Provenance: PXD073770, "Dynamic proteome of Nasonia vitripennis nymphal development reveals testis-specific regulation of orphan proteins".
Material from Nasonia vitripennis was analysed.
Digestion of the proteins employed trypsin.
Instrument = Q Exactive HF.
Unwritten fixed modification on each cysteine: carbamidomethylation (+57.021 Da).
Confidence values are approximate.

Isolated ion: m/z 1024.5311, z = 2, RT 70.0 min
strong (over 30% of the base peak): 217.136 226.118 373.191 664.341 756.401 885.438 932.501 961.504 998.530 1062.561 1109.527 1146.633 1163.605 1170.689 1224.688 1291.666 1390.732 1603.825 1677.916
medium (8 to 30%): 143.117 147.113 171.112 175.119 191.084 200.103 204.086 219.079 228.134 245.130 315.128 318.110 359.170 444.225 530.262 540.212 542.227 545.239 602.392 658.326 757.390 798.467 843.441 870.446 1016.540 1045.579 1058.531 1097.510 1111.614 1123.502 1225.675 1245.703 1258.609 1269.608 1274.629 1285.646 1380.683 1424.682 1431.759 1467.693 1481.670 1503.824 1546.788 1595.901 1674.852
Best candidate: VQGEMIVQTTPTVPTFSGR - confident
Chemical formula: C89H146N24O29S
Share of listed intensity explained: 32%
Cleavages seen: 10 of 18
Residues whose order the peaks leave open: V1-Q2, G3-M5, P11-T12, P14-G18
Peak identities: {"175.119": "y1", "664.341": "y6", "961.504": "y9", "1062.561": "y10", "1163.605": "y11", "1291.666": "y12", "1390.732": "y13", "1503.824": "y14", "228.134": "b2", "545.239": "b5", "658.326": "b6", "757.390": "b7", "1285.646": "b12", "1274.629": "y12-NH3", "315.128": "internal QGE", "318.110": "internal GEM"}